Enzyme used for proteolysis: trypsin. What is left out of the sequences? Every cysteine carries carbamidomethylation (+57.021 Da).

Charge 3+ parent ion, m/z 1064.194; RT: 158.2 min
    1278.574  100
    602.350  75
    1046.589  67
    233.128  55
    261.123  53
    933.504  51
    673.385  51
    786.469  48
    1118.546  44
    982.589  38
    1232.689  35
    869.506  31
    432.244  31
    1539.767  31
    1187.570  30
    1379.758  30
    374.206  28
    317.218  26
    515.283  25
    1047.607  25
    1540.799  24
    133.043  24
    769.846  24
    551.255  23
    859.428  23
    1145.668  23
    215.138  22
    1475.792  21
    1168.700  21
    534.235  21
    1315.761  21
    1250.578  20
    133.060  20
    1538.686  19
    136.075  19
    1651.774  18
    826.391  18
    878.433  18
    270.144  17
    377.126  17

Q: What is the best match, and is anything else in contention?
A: IETRFPDSTACPYLCFSVLM[+15.9949]LAGLDGIK [99%]

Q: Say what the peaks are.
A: Imm-C(cam) 133.04, Imm-Y 136.08, a(2) 215.14, internal PY-CO 233.13, internal PY 261.12, y(3) 317.22, internal PYL 374.21, y(4) 432.24, y(10)-NH3++ 515.28, internal CPYL 534.24, y(6) 602.35, y(7) 673.39, b(13)++ 769.85, y(8) 786.47, b(14)++ 826.39, b(7) 859.43, y(9)-CH4SO 869.51, y(9) 933.50, y(10)-CH4SO 982.59, y(10) 1046.59, b(10) 1118.55, y(12) 1232.69, b(21)-H2O++ 1250.58, b(11) 1278.57, y(13)-CH4SO 1315.76, y(13) 1379.76, y(14)-CH4SO 1475.79, b(13) 1538.69, b(14) 1651.77

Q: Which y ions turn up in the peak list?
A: y3, y4, y6, y7, y8, y9, y10, y12 and y13.

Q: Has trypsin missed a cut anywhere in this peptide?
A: Yes: after R4 (1 in all).

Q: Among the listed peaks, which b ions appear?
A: b7, b10, b11, b13 and b14.